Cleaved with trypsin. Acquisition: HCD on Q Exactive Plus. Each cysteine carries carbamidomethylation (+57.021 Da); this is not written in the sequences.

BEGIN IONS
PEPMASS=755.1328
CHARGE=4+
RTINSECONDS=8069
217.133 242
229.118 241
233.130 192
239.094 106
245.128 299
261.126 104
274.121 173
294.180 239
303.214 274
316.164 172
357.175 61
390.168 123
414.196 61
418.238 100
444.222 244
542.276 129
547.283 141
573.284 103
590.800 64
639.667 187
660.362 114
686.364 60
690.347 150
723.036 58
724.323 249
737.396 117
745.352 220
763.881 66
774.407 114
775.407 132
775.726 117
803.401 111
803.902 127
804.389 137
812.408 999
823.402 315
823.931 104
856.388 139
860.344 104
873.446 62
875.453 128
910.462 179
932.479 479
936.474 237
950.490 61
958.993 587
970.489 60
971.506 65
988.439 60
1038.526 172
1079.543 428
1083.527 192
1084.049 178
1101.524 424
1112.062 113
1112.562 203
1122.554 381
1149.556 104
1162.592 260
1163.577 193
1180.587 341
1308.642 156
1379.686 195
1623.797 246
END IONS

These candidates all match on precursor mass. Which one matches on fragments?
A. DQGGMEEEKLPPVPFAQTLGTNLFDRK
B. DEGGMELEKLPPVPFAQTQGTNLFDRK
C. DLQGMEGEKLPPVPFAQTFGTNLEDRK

C: DLQGMEGEKLPPVPFAQTFGTNLEDRK. b and y ions that find a matching peak: 3 for A, 4 for B and 26 for C.

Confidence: secure
Explained peaks:
303.214 → y2 +RK
418.238 → y3 +D
547.283 → y4 +E
660.362 → y5 +L
774.407 → y6 +N
875.453 → y7 +T
932.479 → y8 +G
1079.543 → y9 +F
1180.587 → y10 +T
590.800 → y10^2
1308.642 → y11 +Q
1379.686 → y12 +A
690.347 → y12^2
763.881 → y13^2 +F
1623.797 → y14 +P
812.408 → y14^2
910.462 → y16^2 +PV
958.993 → y17^2 +P
639.667 → y17^3
229.118 → b2 +DL
357.175 → b3 +Q
414.196 → b4 +G
860.344 → b8
988.439 → b9 +K
1101.524 → b10 +L
1122.554 → b21^2
1162.592 → y10-18
1163.577 → y10-17
803.401 → y14-18^2
803.902 → y14-17^2
950.490 → y17-17^2
217.133 → internal-PF-28
245.128 → internal-PF
294.180 → internal-PPV
316.164 → internal-PFA
444.222 → internal-PFAQ